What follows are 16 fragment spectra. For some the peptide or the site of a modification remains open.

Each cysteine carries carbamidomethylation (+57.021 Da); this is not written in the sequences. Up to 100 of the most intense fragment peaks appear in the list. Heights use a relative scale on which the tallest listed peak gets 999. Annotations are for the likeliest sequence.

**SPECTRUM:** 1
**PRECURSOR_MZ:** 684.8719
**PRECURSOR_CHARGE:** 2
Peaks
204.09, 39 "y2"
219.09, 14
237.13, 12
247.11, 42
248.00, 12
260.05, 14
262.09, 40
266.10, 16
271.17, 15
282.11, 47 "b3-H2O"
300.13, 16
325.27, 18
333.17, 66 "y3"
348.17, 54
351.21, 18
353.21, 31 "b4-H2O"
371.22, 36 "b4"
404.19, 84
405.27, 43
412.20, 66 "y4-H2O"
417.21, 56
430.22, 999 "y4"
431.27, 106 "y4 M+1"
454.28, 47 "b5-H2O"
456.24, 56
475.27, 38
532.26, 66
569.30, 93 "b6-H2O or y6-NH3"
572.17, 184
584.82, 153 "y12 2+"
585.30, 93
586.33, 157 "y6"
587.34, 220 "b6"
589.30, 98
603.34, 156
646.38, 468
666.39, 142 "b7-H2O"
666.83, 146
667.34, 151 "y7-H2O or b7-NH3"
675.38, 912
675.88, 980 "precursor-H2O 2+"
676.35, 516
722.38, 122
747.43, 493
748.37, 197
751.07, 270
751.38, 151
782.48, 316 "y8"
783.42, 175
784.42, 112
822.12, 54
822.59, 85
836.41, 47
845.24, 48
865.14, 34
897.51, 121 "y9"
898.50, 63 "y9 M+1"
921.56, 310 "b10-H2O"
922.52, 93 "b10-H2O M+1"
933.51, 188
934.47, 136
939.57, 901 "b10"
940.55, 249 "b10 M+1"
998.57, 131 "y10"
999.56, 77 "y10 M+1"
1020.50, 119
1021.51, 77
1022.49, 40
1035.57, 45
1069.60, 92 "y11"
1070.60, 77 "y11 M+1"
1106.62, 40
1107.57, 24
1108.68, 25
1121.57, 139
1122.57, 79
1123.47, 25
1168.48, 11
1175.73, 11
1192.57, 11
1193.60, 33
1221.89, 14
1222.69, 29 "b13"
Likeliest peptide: LSVATDPVGVPEGK 99%
Chemical formula: C60H101N15O21
Share of listed intensity explained: 49%
Protein: Carboxysome peptide B (BAE27_10695, A0A1E7YRL1)
Measured neutral mass: 1367.729 Da

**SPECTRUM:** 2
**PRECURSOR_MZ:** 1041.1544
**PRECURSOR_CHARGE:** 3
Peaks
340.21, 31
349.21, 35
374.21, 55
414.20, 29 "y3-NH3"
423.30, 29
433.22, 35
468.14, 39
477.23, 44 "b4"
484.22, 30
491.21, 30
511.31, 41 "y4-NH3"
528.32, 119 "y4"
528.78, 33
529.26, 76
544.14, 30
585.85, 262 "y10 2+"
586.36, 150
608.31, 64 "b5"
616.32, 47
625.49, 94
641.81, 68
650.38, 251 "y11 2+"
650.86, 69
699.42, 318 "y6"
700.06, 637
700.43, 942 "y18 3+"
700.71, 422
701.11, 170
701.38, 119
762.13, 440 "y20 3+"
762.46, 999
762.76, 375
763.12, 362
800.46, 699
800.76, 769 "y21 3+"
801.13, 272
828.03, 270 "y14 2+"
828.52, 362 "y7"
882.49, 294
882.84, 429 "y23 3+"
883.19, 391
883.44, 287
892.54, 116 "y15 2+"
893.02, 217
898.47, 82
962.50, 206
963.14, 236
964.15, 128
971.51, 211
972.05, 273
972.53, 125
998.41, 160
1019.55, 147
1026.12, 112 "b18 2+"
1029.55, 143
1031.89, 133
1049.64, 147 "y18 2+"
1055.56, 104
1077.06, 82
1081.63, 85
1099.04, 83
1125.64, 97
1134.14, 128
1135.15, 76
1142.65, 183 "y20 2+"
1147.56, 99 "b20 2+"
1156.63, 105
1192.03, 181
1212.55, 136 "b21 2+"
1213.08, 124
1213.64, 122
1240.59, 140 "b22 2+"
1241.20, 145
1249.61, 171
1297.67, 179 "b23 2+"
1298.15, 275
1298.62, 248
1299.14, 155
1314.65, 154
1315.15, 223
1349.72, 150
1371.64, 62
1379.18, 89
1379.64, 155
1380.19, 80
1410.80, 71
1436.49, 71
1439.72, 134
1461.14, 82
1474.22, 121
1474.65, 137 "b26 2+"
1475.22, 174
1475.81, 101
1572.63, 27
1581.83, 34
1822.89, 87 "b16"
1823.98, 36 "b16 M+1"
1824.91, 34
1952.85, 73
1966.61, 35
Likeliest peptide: AYLEMDDADSARELLEEVSREGNPQQR 99%
Chemical formula: C128H205N39O50S
Share of listed intensity explained: 32%
Protein: Pilus assembly protein FimV (BAE27_00580, A0A1E7YR21)
Measured neutral mass: 3120.441 Da

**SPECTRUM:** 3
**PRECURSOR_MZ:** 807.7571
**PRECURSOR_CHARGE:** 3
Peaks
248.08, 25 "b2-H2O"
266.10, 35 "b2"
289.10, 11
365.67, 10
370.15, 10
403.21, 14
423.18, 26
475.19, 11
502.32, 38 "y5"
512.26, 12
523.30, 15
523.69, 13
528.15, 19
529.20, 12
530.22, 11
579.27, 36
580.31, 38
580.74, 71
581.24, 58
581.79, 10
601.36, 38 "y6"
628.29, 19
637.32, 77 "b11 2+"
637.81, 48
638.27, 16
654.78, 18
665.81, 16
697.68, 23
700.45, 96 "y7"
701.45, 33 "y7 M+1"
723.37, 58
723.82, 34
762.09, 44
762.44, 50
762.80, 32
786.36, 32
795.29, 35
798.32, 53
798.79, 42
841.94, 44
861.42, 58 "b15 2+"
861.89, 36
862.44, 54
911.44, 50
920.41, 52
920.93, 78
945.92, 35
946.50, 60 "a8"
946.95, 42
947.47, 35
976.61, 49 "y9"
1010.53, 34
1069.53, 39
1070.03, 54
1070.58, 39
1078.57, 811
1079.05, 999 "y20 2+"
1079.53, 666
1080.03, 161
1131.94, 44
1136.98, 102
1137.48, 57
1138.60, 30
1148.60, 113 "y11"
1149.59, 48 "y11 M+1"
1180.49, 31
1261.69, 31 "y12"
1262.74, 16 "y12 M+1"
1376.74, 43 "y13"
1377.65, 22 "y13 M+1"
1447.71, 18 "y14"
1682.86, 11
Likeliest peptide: HKPEFTPHADIGDYIVVVNAAK 99%
Chemical formula: C111H169N29O32
Share of listed intensity explained: 35%
Protein: Large ribosomal subunit protein uL13 (rplM, A0A1E7YR85)
Measured neutral mass: 2420.249 Da

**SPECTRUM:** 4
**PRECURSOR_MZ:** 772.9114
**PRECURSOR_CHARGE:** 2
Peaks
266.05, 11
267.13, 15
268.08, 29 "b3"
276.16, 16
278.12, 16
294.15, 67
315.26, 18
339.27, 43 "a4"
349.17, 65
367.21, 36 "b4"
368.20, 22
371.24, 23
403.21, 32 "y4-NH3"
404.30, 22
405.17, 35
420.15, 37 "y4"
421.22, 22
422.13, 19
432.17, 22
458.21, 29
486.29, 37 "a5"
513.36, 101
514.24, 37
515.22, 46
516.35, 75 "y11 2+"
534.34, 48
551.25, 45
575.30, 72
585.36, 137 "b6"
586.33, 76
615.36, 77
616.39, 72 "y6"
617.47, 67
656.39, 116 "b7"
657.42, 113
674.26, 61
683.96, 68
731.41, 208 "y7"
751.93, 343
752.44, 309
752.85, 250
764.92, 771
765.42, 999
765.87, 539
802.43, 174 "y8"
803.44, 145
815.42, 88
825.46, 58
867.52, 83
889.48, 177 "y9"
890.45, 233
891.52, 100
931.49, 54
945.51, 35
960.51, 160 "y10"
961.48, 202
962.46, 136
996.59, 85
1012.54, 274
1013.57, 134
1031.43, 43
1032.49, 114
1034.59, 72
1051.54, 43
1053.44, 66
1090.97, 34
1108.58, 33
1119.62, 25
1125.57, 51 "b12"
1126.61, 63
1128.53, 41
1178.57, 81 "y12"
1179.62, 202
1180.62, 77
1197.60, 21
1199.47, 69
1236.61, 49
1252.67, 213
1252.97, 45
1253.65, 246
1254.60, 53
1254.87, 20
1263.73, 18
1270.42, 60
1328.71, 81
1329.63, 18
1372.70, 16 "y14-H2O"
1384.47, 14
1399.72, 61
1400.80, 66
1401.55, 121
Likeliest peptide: GPLVFAASADPVAMAK 90%
Chemical formula: C70H113N17O20S
Share of listed intensity explained: 16%
Protein: Large ribosomal subunit protein uL10 (rplJ, A0A1E7YQY2)
Measured neutral mass: 1543.808 Da

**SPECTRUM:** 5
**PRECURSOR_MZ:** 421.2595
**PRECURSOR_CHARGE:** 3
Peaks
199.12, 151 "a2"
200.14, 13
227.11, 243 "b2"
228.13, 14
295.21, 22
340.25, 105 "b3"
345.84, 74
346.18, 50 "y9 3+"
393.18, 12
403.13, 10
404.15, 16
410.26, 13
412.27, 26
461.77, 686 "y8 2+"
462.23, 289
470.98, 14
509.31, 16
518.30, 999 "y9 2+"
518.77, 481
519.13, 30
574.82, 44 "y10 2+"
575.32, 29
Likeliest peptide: LLLPIDHLATR 90%
Chemical formula: C58H100N16O15
Share of listed intensity explained: 68%
Protein: Uncharacterized protein (BAE27_01580, A0A1E7YQL0)
Measured neutral mass: 1260.757 Da

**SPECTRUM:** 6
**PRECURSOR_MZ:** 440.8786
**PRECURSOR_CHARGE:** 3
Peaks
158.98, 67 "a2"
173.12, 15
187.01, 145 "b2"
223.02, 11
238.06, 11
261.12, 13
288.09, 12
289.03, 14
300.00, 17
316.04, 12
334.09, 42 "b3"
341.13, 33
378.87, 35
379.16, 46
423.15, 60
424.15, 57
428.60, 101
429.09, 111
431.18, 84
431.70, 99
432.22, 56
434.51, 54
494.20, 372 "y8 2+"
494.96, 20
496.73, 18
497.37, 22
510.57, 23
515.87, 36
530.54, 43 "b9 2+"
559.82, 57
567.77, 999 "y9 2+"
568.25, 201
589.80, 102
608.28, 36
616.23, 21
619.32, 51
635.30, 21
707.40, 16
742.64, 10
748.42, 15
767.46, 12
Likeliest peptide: DAFLQHYPSDK 90%
Chemical formula: C60H85N15O19
Share of listed intensity explained: 53%
Protein: 5-methyltetrahydropteroyltriglutamate--homocysteine methyltransferase (metE, A0A1E7YXM6)
Measured neutral mass: 1319.614 Da

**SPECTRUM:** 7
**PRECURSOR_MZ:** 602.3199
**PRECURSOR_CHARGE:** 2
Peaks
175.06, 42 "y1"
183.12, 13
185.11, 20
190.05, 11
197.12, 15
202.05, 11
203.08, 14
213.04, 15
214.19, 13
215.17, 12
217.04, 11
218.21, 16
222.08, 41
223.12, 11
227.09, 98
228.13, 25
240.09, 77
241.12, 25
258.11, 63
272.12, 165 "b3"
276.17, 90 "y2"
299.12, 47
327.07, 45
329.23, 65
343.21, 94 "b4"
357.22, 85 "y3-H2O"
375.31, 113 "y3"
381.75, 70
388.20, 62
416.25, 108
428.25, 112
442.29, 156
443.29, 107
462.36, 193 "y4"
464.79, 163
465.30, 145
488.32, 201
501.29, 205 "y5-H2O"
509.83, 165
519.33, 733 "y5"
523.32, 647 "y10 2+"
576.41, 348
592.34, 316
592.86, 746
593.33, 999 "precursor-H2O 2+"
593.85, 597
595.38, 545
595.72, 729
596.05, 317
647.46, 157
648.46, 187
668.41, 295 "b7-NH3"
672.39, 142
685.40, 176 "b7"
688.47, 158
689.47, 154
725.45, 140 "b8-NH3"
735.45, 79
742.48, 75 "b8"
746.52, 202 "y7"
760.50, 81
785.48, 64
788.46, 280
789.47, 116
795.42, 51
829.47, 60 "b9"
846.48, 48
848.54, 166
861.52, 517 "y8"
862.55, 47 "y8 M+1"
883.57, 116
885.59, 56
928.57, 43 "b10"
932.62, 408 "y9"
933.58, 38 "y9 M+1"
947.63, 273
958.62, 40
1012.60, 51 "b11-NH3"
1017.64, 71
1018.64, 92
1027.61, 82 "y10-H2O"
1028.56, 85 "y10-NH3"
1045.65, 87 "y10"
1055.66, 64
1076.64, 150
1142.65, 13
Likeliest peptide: SALADNLGSVTR 99%
Chemical formula: C49H86N16O19
Share of listed intensity explained: 41%
Measured neutral mass: 1202.625 Da

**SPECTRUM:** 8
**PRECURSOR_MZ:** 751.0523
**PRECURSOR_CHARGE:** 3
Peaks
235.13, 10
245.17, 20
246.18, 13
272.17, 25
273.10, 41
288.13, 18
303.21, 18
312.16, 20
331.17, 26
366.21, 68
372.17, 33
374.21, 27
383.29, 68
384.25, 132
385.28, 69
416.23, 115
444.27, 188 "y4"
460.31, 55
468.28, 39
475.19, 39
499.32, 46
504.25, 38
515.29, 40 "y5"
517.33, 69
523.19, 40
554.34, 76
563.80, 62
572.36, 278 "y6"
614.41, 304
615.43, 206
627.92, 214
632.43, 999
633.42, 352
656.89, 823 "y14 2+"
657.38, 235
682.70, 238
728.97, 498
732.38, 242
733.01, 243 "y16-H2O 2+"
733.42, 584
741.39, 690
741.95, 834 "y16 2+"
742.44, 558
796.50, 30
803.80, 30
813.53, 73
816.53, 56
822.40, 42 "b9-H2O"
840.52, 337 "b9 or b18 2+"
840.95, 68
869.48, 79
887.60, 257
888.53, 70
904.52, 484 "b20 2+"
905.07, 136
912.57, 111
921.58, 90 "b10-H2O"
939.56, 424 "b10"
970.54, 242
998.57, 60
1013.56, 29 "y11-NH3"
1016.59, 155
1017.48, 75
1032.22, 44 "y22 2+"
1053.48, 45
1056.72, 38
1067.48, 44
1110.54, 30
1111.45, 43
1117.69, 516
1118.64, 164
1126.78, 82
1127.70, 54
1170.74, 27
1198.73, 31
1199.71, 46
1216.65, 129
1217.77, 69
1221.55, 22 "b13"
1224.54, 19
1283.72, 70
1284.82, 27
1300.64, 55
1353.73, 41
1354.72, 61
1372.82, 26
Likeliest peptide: STPVAANQAVPANATTNAGAPATR 90%
Chemical formula: C93H155N31O34
Share of listed intensity explained: 29%
Protein: Pilus assembly protein FimV (BAE27_00580, A0A1E7YR21)
Measured neutral mass: 2250.135 Da

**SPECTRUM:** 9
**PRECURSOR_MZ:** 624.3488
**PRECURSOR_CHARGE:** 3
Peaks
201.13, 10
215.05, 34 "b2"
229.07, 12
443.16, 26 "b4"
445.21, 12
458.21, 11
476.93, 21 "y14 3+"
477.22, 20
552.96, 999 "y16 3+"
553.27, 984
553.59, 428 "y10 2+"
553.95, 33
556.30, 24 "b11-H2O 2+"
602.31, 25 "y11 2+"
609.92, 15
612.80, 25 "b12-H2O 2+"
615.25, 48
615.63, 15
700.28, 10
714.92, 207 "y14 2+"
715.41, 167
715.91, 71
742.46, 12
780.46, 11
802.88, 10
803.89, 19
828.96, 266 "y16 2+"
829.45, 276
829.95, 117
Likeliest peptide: ITPMPGAPQHVLGVANIR 90%
Chemical formula: C83H139N25O22S
Share of listed intensity explained: 53%
Protein: Chemotaxis protein CheV (BAE27_04890, A0A1E7YNW0)
Measured neutral mass: 1870.025 Da

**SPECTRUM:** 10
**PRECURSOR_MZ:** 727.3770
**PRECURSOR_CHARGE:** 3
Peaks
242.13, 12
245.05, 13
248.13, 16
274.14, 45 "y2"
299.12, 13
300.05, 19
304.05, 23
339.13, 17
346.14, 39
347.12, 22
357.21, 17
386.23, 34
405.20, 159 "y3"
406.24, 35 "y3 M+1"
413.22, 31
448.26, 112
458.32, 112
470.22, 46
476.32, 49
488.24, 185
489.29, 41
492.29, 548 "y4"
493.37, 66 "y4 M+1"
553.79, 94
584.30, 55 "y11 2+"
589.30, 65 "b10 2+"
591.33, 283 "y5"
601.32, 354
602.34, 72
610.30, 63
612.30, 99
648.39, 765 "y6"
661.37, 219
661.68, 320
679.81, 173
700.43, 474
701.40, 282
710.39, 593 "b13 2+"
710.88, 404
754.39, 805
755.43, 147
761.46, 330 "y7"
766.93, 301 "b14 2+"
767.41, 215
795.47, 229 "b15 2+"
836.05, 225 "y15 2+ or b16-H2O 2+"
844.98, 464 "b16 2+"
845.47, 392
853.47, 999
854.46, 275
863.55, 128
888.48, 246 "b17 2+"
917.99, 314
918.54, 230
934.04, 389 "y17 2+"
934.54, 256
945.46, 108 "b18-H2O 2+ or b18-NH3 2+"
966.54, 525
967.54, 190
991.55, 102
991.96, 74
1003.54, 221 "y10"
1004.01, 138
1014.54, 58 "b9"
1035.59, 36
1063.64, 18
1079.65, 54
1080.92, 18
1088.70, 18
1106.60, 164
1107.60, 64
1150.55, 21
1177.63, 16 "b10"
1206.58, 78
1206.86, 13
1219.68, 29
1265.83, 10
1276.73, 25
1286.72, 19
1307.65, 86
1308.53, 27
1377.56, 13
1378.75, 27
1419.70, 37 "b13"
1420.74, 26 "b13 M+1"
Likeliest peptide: EALPVQTQFYGNALGVSMVR 99%
Chemical formula: C97H154N26O29S
Share of listed intensity explained: 37%
Protein: TetH (tetH, A4ZV25)
Measured neutral mass: 2179.109 Da

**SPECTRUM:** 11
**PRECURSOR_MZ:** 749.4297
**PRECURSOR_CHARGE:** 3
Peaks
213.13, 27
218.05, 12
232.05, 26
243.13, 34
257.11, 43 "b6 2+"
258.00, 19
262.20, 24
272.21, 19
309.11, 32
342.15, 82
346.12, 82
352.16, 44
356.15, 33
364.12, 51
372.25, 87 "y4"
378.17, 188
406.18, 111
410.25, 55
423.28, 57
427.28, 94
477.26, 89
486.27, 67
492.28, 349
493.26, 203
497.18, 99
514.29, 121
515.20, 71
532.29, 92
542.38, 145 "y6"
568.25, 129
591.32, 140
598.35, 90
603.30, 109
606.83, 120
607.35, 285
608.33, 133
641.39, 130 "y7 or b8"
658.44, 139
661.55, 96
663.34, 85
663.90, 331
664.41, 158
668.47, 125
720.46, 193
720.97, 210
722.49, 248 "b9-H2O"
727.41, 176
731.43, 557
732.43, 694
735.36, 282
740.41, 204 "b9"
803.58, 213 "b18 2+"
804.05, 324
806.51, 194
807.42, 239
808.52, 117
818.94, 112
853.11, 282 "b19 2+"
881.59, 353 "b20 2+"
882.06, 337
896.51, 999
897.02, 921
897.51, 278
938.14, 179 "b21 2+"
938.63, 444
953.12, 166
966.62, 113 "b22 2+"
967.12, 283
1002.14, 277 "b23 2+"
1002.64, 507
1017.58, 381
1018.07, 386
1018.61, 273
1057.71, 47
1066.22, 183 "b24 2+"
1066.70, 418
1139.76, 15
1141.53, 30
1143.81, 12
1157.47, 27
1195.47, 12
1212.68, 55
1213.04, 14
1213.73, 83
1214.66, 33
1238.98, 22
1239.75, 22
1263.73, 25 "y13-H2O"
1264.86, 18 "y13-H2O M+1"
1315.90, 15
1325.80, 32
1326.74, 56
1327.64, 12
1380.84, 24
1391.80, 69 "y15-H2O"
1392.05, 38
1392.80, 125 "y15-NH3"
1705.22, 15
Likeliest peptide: LALASGAGVPAGTAELLLVGLGAQP 60%
Measured neutral mass: 2245.267 Da

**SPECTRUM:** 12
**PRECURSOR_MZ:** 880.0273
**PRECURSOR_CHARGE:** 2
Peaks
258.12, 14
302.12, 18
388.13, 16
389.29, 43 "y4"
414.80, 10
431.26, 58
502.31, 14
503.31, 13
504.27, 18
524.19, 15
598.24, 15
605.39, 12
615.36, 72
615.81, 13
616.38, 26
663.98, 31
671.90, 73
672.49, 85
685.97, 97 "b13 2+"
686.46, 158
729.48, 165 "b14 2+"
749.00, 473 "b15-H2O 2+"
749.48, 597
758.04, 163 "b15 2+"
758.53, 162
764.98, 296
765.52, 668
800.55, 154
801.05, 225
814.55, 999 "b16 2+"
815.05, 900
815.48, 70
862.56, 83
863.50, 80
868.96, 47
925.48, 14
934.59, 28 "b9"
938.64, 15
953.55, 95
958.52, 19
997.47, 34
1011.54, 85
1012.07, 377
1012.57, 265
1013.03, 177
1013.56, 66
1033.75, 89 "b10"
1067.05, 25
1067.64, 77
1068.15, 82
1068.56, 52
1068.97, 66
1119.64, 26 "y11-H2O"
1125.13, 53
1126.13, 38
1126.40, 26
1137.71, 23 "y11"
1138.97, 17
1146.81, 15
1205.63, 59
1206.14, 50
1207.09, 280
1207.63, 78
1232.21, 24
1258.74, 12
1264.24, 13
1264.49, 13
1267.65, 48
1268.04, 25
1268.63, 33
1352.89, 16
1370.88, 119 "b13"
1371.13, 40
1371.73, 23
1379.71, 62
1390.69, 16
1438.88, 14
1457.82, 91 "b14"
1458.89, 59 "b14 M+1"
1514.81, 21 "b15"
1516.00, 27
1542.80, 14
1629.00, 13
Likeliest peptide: AVPLLQAQLVHSISGII 99%
Chemical formula: C81H139N21O22
Share of listed intensity explained: 27%
Protein: Conjugal transfer protein TraT (BAE27_11860, A0A1E7YWM8)
Measured neutral mass: 1758.040 Da

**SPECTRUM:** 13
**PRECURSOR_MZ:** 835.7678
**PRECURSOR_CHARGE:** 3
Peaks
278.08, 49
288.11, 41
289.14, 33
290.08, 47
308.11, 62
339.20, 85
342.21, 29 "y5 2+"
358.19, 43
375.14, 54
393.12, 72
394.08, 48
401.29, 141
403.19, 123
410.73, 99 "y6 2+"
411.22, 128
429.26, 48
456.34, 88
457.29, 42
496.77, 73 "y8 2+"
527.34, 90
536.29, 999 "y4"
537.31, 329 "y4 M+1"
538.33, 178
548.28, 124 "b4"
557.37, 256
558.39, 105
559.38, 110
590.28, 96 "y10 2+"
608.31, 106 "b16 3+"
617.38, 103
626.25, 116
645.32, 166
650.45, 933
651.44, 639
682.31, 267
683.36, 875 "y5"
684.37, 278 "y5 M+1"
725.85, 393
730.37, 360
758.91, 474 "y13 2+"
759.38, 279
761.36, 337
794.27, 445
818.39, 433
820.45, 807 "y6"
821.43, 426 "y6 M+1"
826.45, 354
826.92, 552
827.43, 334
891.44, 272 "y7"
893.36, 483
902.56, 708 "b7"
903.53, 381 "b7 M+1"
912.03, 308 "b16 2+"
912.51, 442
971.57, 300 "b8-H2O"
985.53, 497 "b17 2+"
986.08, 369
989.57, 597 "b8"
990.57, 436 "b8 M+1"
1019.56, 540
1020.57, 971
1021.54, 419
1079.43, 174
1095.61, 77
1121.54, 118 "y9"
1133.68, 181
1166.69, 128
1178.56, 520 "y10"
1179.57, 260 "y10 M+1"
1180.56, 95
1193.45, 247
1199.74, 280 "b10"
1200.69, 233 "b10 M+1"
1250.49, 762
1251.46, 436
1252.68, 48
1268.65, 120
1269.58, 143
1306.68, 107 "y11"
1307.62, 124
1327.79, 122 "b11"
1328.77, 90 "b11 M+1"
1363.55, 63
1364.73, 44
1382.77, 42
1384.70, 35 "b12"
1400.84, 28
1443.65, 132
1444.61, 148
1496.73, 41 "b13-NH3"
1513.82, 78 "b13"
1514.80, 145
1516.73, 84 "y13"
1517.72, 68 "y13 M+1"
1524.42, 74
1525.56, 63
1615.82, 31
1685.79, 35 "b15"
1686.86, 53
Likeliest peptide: YLRDQIISPLQGETAHFPTYR 99%
Chemical formula: C114H173N31O33
Share of listed intensity explained: 42%
Protein: SoxAX cytochrome complex subunit A (soxAZ, A0A088STQ1)
Measured neutral mass: 2504.282 Da

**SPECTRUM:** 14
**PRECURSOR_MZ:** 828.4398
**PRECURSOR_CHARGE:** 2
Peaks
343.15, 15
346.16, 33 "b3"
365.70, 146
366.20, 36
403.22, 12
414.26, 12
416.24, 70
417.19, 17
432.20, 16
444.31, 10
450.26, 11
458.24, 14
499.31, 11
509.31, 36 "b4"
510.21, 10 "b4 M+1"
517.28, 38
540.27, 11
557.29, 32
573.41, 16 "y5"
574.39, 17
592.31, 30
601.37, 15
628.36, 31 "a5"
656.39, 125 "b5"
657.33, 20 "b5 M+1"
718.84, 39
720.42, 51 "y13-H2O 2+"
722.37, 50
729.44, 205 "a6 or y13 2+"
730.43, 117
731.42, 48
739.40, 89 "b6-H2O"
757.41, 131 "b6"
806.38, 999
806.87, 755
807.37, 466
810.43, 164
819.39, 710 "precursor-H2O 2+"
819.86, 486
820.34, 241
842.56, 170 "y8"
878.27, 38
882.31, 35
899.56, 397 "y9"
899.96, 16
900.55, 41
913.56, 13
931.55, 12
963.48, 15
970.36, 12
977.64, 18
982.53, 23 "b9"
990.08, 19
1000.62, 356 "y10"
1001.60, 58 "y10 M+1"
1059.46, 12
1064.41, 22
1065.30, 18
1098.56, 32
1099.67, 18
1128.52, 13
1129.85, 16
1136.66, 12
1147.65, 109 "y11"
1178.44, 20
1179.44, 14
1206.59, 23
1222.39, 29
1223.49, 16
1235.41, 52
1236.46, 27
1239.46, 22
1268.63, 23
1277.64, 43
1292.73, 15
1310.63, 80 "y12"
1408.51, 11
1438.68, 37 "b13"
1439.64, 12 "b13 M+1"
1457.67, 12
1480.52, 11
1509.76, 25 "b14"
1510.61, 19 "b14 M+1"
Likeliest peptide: VVM[+15.9949]YFTGPATELLAK 99%
Chemical formula: C77H122N16O22S
Share of listed intensity explained: 38%
Protein: Peroxiredoxin (BAE27_10175, A0A1E7YLH9)
Measured neutral mass: 1654.865 Da

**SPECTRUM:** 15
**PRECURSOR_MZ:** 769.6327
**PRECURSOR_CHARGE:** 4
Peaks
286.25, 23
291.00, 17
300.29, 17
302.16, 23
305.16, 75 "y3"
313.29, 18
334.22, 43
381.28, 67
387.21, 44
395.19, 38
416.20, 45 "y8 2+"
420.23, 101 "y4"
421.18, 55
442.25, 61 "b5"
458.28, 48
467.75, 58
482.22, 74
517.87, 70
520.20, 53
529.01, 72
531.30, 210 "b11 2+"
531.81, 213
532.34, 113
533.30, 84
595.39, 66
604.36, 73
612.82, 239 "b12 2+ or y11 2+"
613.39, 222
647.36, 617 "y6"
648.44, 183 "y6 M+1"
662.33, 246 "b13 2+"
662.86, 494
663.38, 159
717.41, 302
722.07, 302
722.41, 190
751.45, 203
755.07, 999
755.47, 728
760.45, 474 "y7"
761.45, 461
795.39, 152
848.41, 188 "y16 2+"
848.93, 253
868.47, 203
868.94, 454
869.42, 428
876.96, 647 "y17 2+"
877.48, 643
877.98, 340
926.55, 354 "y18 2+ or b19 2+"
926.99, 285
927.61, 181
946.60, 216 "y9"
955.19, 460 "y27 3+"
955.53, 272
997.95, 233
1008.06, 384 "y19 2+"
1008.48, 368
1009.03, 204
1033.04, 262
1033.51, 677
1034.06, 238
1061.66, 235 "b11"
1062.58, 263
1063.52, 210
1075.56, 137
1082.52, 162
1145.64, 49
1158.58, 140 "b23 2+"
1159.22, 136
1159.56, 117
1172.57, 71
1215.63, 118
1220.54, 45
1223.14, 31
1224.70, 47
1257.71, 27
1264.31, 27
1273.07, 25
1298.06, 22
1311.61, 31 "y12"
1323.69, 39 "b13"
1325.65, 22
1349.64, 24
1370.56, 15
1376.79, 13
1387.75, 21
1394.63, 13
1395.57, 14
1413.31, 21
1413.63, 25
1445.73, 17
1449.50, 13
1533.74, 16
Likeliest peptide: GGVPMIHGNVVYVGSPVTSDYDAINLDTGK 98%
Chemical formula: C135H211N35O45S
Share of listed intensity explained: 29%
Protein: TetH (tetH, A4ZV25)
Measured neutral mass: 3074.502 Da

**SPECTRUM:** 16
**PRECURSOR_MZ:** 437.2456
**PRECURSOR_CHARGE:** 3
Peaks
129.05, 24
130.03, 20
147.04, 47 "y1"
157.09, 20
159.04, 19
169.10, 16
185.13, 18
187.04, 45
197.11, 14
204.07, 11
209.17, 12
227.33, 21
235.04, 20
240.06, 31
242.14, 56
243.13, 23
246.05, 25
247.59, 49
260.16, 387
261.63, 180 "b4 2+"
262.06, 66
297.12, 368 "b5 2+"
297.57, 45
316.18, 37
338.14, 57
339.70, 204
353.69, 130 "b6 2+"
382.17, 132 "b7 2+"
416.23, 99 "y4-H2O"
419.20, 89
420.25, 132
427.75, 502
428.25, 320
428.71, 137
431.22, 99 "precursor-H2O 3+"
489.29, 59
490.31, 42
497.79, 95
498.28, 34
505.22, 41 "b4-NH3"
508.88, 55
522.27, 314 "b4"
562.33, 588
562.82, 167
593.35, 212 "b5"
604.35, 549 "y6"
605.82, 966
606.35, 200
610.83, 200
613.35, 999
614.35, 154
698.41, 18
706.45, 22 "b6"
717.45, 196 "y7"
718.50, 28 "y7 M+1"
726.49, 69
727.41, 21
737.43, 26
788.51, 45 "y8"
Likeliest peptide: RVEHAIGLSAEK 99%
Chemical formula: C56H96N18O18
Share of listed intensity explained: 29%
Protein: Peroxiredoxin (BAE27_14715, A0A1E7YJ65)
Measured neutral mass: 1308.715 Da

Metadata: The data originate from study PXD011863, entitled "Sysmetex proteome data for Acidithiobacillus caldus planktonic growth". This one is from Acidithiobacillus caldus. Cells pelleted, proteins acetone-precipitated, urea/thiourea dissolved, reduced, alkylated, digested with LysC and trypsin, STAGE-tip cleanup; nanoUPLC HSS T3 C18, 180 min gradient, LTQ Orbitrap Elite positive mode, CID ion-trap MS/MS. Protease: trypsin. For these measurements the instrument was LTQ Orbitrap Elite. Fragments were measured at unit resolution, so match them within 0.5 m/z.